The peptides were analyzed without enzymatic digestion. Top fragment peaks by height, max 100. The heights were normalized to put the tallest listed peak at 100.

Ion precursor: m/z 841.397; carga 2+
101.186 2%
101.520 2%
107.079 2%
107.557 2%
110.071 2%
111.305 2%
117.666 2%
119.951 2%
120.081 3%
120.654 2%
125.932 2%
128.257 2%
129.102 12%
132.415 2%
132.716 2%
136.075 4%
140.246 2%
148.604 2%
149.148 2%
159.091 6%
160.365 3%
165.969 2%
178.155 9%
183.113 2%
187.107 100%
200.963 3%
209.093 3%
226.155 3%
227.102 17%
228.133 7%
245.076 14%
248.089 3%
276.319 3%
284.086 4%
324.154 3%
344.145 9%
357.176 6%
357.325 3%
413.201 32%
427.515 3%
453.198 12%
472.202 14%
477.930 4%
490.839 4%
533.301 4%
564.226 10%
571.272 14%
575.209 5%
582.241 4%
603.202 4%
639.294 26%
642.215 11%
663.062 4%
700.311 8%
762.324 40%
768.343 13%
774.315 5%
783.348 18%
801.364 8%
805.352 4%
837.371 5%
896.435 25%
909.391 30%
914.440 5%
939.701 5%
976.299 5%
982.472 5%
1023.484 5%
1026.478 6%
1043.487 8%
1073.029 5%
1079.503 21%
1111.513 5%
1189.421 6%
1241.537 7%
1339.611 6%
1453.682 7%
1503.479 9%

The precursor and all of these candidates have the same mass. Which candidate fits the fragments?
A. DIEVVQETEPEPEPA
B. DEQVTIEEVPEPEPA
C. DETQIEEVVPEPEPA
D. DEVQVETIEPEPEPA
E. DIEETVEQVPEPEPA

Candidate D. b and y ions matched: 7 for A, 6 for B, 5 for C, 14 for D and 5 for E.

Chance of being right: 99%
What each peak is: 187.107: y2; 413.201: y4; 639.294: y6; 896.435: b8-H2O; 783.348: b7-H2O; 227.102: int(EP); 472.202: b4; 245.076: b2; 571.272: b5; 768.343: y7; 453.198: int(EPEP); 344.145: b3; 801.364: b7; 700.311: b6; 1043.487: b9; 228.133: int(VQ); 357.176: int(EVQ); 914.440: b8; 1111.513: y10; 982.472: y9; 324.154: int(PEP); 209.093: int(EP-H2O)